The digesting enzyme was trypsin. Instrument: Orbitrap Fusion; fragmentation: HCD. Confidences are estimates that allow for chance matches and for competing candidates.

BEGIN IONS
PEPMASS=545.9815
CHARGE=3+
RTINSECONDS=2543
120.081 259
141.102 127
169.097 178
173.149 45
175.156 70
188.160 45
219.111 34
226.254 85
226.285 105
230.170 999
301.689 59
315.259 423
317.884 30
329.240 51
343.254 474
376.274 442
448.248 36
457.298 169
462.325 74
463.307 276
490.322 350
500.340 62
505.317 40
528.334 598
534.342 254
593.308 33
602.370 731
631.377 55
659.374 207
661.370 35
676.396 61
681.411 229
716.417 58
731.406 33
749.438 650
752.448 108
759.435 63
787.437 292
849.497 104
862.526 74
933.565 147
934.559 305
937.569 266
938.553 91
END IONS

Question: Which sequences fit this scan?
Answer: [TMT6plex]-VQAMQPAFASK[TMT6plex]
ID confidence: firm

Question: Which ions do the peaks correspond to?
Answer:
Imm-F: 120.08
whole tag: 230.17
b1: 329.24
y1: 376.27
b2: 457.30
y2: 463.31
a3: 500.34
b3: 528.33
y3: 534.34
a4: 631.38
b4: 659.37
y4: 681.41
y5: 752.45
a5: 759.44
b5: 787.44
y6: 849.50

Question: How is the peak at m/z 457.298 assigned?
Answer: Identity of m/z 457.298: b2 - the first 2 residues (VQ), charge 1+.

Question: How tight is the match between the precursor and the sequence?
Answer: Computed m/z 545.9813, giving +0.4 ppm error.